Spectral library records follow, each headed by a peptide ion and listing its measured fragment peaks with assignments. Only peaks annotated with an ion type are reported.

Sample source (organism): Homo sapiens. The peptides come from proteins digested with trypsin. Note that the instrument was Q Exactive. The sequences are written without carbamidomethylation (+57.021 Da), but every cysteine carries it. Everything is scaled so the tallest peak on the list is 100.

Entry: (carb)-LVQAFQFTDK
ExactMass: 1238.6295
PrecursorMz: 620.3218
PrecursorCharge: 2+
m_z: [120.08,129.10,147.11,157.10,228.14,256.16,262.14,276.13,299.17,347.17,363.19,367.20,455.26,475.23,483.74,510.26,638.32,785.38,856.42,967.45,984.48]
ab: [3.5,6.6,1.7,9.2,4.1,3.1,3.1,4.5,2.2,5.8,8.5,1.2,2.4,2.5,10.2,27.2,13.1,56.4,100.0,77.5,48.7]
assignment: ["immonium F","a1","y1","b1","int VQ","b2","y2","int FQ","int VQA","int QAF","y3","b3-NH3","b4","int QAFQ","y8-H2O++","y4","y5","y6","y7","y8-NH3","y8"]
Reliability: fairly confident, 85%

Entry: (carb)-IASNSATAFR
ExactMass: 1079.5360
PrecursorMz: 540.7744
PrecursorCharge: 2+
m_z: [120.08,129.10,157.10,175.12,202.08,228.13,322.19,393.22,494.27,565.31,652.34,766.39,853.42,906.43,924.45]
ab: [1.1,6.1,5.5,2.8,1.0,3.1,1.9,3.2,8.9,11.2,32.0,31.3,71.8,21.1,100.0]
assignment: ["immonium F","a1","b1","y1","int SN","b2","y2","y3","y4","y5","y6","y7","y8","b9","y9"]
Reliability: fairly confident, 85%

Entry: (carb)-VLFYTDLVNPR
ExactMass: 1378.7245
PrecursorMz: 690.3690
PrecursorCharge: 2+
m_z: [143.08,256.17,272.17,369.19,380.14,386.21,403.23,485.28,566.30,598.37,713.39,814.44,959.50,977.50,1124.57,1237.66]
ab: [3.6,12.6,4.8,3.6,1.0,7.0,7.3,6.3,1.9,25.4,19.5,55.9,7.4,100.0,65.3,19.7]
assignment: ["b1","b2","y2","y3-NH3","int YTD","y3","b3","y4","b4","y5","y6","y7","y8-H2O","y8","y9","y10"]
Reliability: fairly confident, 85%